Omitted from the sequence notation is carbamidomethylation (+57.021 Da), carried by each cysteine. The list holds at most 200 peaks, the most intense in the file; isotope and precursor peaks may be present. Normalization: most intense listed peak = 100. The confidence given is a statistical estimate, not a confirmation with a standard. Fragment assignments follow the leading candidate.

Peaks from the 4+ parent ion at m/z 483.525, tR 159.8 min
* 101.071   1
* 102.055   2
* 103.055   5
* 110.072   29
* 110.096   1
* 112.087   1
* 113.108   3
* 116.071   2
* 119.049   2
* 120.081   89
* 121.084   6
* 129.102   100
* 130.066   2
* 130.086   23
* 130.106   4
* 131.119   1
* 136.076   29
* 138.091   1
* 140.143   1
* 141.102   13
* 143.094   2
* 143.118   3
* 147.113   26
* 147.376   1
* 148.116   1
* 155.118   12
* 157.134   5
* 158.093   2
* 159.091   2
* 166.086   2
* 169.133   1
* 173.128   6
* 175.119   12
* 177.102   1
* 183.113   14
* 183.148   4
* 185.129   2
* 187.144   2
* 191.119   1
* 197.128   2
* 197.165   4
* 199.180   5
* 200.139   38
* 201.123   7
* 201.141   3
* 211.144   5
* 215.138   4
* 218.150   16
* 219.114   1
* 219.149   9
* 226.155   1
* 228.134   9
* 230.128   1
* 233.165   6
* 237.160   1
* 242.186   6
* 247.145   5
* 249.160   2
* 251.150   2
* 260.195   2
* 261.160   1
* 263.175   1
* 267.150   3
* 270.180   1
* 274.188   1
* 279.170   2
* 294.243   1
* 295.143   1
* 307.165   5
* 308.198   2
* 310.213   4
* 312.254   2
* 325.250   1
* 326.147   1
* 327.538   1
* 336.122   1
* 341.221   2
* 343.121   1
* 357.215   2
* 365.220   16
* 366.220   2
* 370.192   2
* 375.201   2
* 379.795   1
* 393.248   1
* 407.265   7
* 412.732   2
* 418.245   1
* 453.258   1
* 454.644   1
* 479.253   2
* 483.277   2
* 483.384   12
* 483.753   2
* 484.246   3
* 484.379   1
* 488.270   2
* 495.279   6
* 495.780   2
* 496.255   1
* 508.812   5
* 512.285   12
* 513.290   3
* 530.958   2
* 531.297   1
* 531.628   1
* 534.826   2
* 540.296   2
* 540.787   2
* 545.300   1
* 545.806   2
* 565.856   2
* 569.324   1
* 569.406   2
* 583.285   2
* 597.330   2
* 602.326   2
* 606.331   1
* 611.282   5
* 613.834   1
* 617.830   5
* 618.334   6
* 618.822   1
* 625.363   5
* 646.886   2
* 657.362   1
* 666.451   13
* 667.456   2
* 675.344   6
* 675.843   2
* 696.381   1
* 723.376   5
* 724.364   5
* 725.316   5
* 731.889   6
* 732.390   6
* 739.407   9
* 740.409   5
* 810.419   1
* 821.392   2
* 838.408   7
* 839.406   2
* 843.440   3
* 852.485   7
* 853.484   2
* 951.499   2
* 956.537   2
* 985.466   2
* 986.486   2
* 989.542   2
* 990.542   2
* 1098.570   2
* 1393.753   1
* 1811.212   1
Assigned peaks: 147.113 [y1], 218.150 [y2], 365.220 [y3], 183.113 [y3(2+)], 512.285 [y4], 625.363 [y5], 739.407 [y6], 852.485 [y7], 989.542 [y8], 495.279 [y8(2+)], 545.806 [y9(2+)], 617.830 [y11(2+)], 675.344 [y12(2+)], 731.889 [y13(2+)], 530.958 [y14(3+)], 228.134 [b2], 341.221 [b3], 540.296 [b10(2+)], 129.102 [y1-H2O], 130.086 [y1-NH3], 201.123 [y2-NH3], 418.245 [y7-NH3(2+)], 723.376 [y13-NH3(2+)], 226.155 [b4-H2O(2+)], 412.732 [b8-NH3(2+)], 200.139 [a2], 191.119 [int(FA-CO)], 219.114 [int(FA)], 233.165 [int(IF-CO)], 242.186 [int(LK)], 251.150 [int(HL)], 261.160 [int(IF)], 267.150 [int(FF-CO)], 295.143 [int(FF)], 326.147 [int(STH)], 357.215 [int(KLD)], 375.201 [int(NIF)], 110.072 [immonium H], 120.081 [immonium F], 121.084 [immonium F M+1], 130.106 [y1-H2O M+1], 148.116 [y1 M+1], 201.141 [a2 M+1], 366.220 [y3 M+1], 495.780 [y8(2+) M+1], 513.290 [y4 M+1], 531.297 [y14(3+) M+1], 531.628 [y14(3+) M+2], 618.334 [y11(2+) M+1], 675.843 [y12(2+) M+1], 732.390 [y13(2+) M+1], 740.409 [y6 M+1], 853.484 [y7 M+1], 990.542 [y8 M+1]
Shortlist:
* NILKLDGSTHLNIFFAK 99%
Formula: C90H143N23O24
Calculated mass: 1930.0676 Da
Share of listed intensity explained: 62%
Protein match: Pappalysin-1 (PAPPA, Q13219)
Location: 503-519
Organism: Homo sapiens

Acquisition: Species: Homo sapiens. Interleukin 1-beta stimulated fibroblasts fractionated into nuclear proteins; bottom-up digestion, data-dependent LC-MS/MS on a Q Exactive Orbitrap, MaxQuant label-free quantification. Recorded for this sample: material: fibroblast cells; treatment: interleukin 1-beta; extract: nuclear protein fraction; method: data-dependent LC-MS/MS, Q Exactive, label-free. Digestion of the proteins employed trypsin. Peptides were fragmented with HCD.